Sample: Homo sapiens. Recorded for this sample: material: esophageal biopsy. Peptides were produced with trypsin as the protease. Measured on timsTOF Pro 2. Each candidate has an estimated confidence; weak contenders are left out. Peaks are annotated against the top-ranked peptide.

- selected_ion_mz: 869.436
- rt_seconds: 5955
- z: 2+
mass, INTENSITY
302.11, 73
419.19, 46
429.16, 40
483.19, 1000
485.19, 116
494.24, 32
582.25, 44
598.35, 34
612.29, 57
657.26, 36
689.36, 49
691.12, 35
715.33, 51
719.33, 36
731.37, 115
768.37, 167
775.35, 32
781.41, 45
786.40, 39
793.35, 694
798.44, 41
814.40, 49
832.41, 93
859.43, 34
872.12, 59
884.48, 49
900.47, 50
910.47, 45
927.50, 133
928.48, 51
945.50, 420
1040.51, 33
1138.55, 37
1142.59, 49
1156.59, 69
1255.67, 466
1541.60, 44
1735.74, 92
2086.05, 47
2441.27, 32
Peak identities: 302.11 (internal PGM[Oxidation]), 483.19 (y4), 582.25 (y5), 731.37 (b6), 793.35 (y7), 814.40 (b7-H2O), 832.41 (b7), 928.48 (b8-NH3), 945.50 (b8), 1156.59 (b10), 1255.67 (b11)
ID: LVFQQDTLPNVPGM[Oxidation]Y [45%] or LVFQQDTLPNVP[Oxidation]GMY [40%]
The site of the modification is ambiguous.
Protein match: Alpha-2-macroglobulin-like protein 1 (A2ML1, A8K2U0)
Species: Homo sapiens